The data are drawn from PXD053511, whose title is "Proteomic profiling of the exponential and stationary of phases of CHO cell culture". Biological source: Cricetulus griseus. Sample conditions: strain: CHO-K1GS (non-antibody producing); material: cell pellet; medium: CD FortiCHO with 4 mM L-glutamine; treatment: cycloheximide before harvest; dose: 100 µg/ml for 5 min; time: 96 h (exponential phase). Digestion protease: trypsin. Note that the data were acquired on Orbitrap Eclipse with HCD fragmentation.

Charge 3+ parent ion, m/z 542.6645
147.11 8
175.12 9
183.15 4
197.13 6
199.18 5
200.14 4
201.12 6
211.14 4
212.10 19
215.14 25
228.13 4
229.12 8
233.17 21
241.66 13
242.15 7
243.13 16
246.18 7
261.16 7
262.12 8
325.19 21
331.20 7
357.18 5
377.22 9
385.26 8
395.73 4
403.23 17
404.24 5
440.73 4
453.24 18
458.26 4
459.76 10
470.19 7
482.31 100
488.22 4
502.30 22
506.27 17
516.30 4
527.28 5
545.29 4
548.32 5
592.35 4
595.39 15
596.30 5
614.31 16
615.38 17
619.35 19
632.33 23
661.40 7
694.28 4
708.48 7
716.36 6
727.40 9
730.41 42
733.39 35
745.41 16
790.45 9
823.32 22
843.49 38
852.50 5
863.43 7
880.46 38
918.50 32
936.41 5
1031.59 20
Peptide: LSHPLLEQLLPPLR
Assignment confidence: 0.99
Chemical formula: C76H128N20O19; Error: +3.2 ppm; Matched intensity: 29%; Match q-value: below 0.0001; Precursor neutral mass: 1624.972 Da; Order not fixed by the main ion series: L1-S2, H3-L5, P12-L13
Labelled peaks: 482.31 = y4; 918.50 = b8; 1031.59 = b9; 595.39 = y5; 241.66 = y4(2+); 459.76 = b8(2+); 175.12 = y1; 790.45 = b7; 385.26 = y3; 661.40 = b6; 708.48 = y6; 201.12 = b2; 548.32 = b5; 516.30 = b9(2+); 395.73 = b7(2+)
Apparently also in the isolation window: DKTLSSIFNIEMVK, 3+, precursor 542.29. Ions: 147.11 = y1; 246.18 = y2; 377.22 = y3; 458.26 = b4; 506.27 = y4; 545.29 = b5; 619.35 = y5; 632.33 = b6; 733.39 = y6; 745.41 = b7; 880.46 = y7